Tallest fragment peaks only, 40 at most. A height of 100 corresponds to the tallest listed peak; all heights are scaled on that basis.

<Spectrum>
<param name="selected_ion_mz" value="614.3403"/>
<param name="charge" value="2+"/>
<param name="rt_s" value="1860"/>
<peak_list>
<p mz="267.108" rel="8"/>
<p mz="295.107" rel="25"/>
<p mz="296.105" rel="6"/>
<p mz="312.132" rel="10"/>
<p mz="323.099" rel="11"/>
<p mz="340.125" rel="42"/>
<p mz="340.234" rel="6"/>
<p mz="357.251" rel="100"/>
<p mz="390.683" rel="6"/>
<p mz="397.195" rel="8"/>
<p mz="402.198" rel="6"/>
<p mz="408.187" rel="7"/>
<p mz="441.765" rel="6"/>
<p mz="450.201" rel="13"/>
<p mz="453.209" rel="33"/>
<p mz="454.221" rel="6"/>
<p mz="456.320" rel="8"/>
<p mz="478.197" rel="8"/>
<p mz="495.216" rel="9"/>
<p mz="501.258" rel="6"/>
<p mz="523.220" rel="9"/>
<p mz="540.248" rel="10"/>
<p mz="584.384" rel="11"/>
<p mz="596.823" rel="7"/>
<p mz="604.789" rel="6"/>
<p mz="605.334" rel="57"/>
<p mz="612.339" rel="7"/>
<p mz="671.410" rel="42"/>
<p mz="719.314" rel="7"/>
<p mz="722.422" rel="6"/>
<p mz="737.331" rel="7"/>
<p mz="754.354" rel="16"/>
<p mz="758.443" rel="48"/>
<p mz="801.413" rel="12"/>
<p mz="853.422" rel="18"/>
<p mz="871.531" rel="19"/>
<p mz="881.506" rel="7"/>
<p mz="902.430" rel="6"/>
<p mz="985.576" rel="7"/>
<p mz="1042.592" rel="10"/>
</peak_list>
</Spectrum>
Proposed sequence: [Carbamidomethyl]-QGNLSSQVPLK
Probability: 55%
Precursor neutral mass: 1226.666 Da
Fragment ions: 357.251 y3, 605.334 parent-H2O^2, 758.443 y7, 340.125 b3-NH3, 671.410 y6, 453.209 b4-NH3, 871.531 y8, 853.422 b8-H2O, 754.354 b7-H2O, 584.384 y5, 1042.592 y10, 540.248 b5-NH3, 456.320 y4, 985.576 y9, 402.198 int NLSS

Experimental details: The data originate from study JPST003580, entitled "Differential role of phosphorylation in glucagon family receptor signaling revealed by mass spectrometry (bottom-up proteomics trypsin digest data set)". The analysed material came from Homo sapiens. Conditions of this sample: strain: FreeStyle 293-F; material: cells; treatment: glucagon (1-29); dose: 1 µM; time: 10 min. The protease here was trypsin.